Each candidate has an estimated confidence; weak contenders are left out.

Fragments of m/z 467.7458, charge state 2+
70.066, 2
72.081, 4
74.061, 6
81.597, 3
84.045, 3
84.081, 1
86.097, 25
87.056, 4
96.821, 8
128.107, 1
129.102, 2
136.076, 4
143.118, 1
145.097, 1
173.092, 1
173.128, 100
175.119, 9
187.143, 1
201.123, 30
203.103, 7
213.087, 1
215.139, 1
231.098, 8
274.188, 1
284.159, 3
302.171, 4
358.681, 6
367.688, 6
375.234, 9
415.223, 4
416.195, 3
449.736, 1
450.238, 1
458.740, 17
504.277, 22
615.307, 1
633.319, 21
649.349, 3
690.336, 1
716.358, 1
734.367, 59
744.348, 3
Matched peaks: y1 +R 175.119, y2 +V 274.188, y3 +T 375.234, y4 +E 504.277, y5 +E 633.319, y6 +T 734.367, y6^2 367.688, b2 +SL 201.123, b3 +T 302.171, y5-18 615.307, y6-18 716.358, y6-18^2 358.681, y7-18^2 415.223, b3-18 284.159, a2 173.128, precursor-18^2 458.740, internal-LT-28 187.143, internal-TE-28 203.103, internal-TE-18 213.087, internal-LT 215.139, internal-TE 231.098, imm V 72.081, imm T 74.061, imm E-18 84.045, imm L/I 86.097
Peptide call: SLTEETVR
ID confidence: 0.99
Formula: C38H67N11O16 | Matched intensity: 90% | Cleavages seen: 6 of 7 | Precursor neutral mass: 933.477 Da | Order not fixed by the main ion series: S1-L2

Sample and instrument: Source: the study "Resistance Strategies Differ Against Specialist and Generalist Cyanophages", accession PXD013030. Proteolysis was carried out with trypsin. Instrument and fragmentation method: Q Exactive, HCD.